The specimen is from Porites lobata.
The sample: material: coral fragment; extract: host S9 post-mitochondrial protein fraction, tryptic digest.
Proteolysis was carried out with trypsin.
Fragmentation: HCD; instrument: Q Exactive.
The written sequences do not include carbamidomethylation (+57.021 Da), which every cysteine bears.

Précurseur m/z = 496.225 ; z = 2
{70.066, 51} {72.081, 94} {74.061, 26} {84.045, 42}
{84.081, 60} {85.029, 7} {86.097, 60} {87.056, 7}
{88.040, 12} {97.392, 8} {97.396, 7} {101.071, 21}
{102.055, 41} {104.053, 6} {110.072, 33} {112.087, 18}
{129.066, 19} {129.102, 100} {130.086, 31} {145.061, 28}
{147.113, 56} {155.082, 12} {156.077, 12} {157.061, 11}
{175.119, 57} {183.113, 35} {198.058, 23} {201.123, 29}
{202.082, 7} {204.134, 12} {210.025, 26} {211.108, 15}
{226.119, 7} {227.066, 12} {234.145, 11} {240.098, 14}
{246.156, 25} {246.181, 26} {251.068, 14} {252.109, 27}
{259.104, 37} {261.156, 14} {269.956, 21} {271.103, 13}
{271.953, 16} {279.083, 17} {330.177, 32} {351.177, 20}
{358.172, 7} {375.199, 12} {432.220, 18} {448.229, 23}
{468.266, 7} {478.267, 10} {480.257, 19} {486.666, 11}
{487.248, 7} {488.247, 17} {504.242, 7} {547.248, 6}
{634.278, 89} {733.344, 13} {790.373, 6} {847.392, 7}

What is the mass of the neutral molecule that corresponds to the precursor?
990.435 Da, calculated as (m/z − 1.00728) × 2.

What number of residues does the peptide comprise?
The peptide has 11 residues.

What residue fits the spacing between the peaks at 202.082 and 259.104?
The residue matching the gap of 57.022 is glycine (G), residue mass 57.021.

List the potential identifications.
SGGGVSDEAGR [0.99]

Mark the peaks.
72.081 [Imm-V] | 634.278 [y6] | 175.119 [y1] | 84.045 [Imm-E-H2O] | 102.055 [Imm-E] | 259.104 [b4] | 330.177 [a5] | 145.061 [b2] | 112.087 [Imm-R-NH3] | 432.220 [y4] | 733.344 [y7] | 88.040 [Imm-D] | 202.082 [b3] | 847.392 [y9] | 358.172 [b5] | 790.373 [y8] | 547.248 [y5]

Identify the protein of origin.
protein disulfide-isomerase (PLOB_00040313, A0ABN8PCJ7), residues 253 to 263.

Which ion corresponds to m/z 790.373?
The peak at m/z 790.373 belongs to y8, i.e. the last 8 residues (GVSDEAGR), charge 1+.